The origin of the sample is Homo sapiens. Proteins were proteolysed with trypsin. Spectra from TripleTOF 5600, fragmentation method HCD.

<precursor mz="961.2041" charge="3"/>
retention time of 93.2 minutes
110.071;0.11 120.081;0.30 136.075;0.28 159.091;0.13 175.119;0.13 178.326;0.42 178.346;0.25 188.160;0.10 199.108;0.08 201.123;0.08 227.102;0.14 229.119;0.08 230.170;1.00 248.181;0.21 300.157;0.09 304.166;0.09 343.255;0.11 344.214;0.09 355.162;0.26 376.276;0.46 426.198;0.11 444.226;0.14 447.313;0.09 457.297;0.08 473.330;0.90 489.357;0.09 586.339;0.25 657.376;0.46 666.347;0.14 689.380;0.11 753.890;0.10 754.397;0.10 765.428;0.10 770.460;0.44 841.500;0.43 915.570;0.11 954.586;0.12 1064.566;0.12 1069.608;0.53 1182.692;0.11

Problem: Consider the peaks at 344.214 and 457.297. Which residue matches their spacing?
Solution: That is a gap of 113.083, so it matches leucine or isoleucine (L/I) (residue mass 113.084).

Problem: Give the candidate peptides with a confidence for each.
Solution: (+229.16)-NLEALALDLMEPEQAVDLTLPK(+229.16)
Reliability: 99%
Competing matches: nothing close

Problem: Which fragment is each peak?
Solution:
int. EP-CO	199.108
int. LD-CO	201.123
int. EP	227.102
int. LD	229.119
tag ion	230.170
int. ALD	300.157
b1	344.214
int. PEQ	355.162
y1	376.276
int. PEQA	426.198
b2	457.297
y2	473.330
b3	586.339
b4	657.376
b5	770.460
b6	841.500
y6	915.570
b7	954.586
b8	1069.608
b9	1182.692

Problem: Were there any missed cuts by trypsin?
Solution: None.

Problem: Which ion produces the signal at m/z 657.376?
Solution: m/z 657.376, ion b4, the first 4 residues (NLEA), charge 1+.